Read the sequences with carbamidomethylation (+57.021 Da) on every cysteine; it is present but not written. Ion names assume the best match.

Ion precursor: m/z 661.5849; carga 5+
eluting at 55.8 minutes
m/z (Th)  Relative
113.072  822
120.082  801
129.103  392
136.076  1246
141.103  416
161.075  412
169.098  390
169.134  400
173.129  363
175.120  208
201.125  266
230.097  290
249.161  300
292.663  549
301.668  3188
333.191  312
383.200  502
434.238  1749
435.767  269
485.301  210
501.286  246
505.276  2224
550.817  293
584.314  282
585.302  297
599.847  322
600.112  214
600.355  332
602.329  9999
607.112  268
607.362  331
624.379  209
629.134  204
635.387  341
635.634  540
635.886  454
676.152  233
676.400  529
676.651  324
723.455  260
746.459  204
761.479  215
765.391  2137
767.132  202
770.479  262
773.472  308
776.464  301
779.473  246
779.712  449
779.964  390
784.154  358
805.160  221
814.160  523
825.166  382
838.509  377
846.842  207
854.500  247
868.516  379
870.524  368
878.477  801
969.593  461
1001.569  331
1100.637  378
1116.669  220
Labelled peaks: y1 +R at 175.12 | y3 +TG at 333.19 | y4 +T at 434.24 | y5 +A at 505.28 | y6 +P at 602.33 | y6 2+ at 301.67 | y7 +Y at 765.39 | y7 2+ at 383.20 | y8 +L at 878.48 | y6-H2O at 584.31 | y6-NH3 at 585.30 | y6-H2O 2+ at 292.66 | internal PA-CO at 141.10 | internal PA at 169.10 | internal VT-CO at 173.13 | internal VT at 201.13 | Imm-F at 120.08 | Imm-Y at 136.08
Matches:
* [+42.0106]-GMPVTARVVFVFGPDKKLKLSILYPATTGR (prob. 0.60)
Observed mass: 3302.888 Da

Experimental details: The origin of the sample is Homo sapiens. Digested with trypsin. Fragmentation was carried out by HCD.